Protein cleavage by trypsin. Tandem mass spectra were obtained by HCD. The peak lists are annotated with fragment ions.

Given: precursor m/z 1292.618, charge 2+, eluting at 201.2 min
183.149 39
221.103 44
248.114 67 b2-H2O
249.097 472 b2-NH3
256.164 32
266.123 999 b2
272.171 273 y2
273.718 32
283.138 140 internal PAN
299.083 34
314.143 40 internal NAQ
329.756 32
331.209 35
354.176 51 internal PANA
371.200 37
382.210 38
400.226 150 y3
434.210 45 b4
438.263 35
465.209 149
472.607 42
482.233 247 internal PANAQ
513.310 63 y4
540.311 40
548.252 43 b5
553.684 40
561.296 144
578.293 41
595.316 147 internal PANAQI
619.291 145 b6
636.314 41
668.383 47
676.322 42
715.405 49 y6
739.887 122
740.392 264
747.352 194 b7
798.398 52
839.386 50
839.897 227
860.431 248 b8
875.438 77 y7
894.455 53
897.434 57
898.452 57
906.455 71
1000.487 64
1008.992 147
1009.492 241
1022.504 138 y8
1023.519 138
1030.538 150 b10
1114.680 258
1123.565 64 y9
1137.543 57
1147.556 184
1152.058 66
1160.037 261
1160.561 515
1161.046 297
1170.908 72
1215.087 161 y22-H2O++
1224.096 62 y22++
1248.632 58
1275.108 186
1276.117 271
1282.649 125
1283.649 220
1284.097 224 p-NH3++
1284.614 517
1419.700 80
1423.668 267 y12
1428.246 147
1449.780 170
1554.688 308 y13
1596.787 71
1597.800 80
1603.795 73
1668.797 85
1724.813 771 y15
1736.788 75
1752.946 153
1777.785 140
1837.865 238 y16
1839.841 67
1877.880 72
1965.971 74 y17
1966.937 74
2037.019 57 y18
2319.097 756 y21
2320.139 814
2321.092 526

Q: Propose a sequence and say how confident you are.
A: HQPANAQIGLMEGNTFC[Carbamidomethyl]TTLQPR
Confidence: near certain

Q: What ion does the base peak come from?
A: The peak at m/z 266.123 belongs to b2, i.e. the first 2 residues (HQ), charge 1+.

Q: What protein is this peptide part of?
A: Transformation/transcription domain-associated protein (TRRAP, Q9Y4A5), residues 1299 to 1321.

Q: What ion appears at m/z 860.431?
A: The ion b8 gives the peak at m/z 860.431; it corresponds to the first 8 residues (HQPANAQI), charge 1+.